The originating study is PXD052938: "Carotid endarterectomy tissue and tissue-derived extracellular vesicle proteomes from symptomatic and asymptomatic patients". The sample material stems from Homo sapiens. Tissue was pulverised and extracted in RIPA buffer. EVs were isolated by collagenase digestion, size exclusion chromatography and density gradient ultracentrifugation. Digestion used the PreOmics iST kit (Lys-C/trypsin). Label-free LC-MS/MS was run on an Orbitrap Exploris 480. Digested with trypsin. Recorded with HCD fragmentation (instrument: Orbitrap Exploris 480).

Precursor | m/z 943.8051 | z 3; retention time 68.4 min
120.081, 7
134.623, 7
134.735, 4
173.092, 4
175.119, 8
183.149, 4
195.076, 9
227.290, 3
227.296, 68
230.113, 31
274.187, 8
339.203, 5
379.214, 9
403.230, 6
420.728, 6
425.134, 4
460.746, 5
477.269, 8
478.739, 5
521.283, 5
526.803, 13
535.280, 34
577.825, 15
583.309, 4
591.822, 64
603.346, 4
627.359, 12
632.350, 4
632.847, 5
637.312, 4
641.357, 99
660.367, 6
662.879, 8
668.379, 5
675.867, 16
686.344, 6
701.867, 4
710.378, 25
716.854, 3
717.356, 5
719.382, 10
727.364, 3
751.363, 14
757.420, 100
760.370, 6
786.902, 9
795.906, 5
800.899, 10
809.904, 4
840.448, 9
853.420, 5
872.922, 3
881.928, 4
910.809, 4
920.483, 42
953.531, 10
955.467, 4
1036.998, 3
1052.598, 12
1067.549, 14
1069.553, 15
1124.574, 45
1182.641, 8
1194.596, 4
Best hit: TQPLQHHNLLVC[Trioxidation]SVSGFYPGSIEVR, high
Precursor mass error: +0.7 ppm | Bond coverage: 17 of 24 | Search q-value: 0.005 | Order taken from the database: T1-Q2, P3-N8, S21-I22
Assigned peaks: 120.081 is F immonium; 175.119 is y1; 230.113 is b2; 274.187 is y2; 339.203 is int QPL; 379.214 is y7^2+; 403.230 is y3; 425.134 is int C[Trioxidation]SVS; 460.746 is y8^2+; 478.739 is b8^2+; 535.280 is b9^2+; 583.309 is b10-NH3^2+; 591.822 is b10^2+; 603.346 is y5; 632.350 is b11-H2O^2+; 632.847 is b11-NH3^2+; 641.357 is b11^2+; 660.367 is y6; 716.854 is b12^2+; 717.356 is b12^2+ isotope; 727.364 is int PLQHHN; 751.363 is b13-H2O^2+; 757.420 is y7; 760.370 is b13^2+; 800.899 is b14-H2O^2+; 809.904 is b14^2+; 853.420 is b15^2+; 872.922 is b16-H2O^2+; 881.928 is b16^2+; 920.483 is y8; 955.467 is b17^2+; 1036.998 is b18^2+; 1067.549 is y9; 1069.553 is b9; 1124.574 is y10; 1182.641 is b10